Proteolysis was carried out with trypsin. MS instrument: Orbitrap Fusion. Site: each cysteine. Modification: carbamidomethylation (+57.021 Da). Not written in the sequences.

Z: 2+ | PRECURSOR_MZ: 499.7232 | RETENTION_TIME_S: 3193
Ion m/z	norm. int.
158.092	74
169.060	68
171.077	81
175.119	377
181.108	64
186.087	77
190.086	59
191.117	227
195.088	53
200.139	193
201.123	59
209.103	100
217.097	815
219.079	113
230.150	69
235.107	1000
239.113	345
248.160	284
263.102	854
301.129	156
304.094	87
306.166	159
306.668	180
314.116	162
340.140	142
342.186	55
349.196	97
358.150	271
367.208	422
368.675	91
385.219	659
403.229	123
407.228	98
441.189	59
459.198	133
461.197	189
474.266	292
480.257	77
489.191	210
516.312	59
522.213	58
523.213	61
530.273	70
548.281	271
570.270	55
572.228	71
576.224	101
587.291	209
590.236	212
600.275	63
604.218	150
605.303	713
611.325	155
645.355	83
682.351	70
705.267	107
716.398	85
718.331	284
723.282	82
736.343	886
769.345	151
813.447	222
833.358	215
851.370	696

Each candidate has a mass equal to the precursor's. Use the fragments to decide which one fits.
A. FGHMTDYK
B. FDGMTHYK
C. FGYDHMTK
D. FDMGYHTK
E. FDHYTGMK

Best fit: D
b and y ions that find a matching peak: 1 for A, 5 for B, 2 for C, 8 for D and 4 for E.

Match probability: 99%
What each peak is:
y2: 248.160
y3: 385.219
y4: 548.281
y5: 605.303
y6: 736.343
y6++: 368.675
y7: 851.370
b2: 263.102
y2-H2O: 230.150
y3-H2O: 367.208
y4-H2O: 530.273
y5-H2O: 587.291
y6-H2O: 718.331
y7-H2O: 833.358
a2: 235.107
HT internal: 239.113
YH internal: 301.129
DMG internal: 304.094
GYH internal: 358.150
GYHT internal: 459.198
MGYH internal: 489.191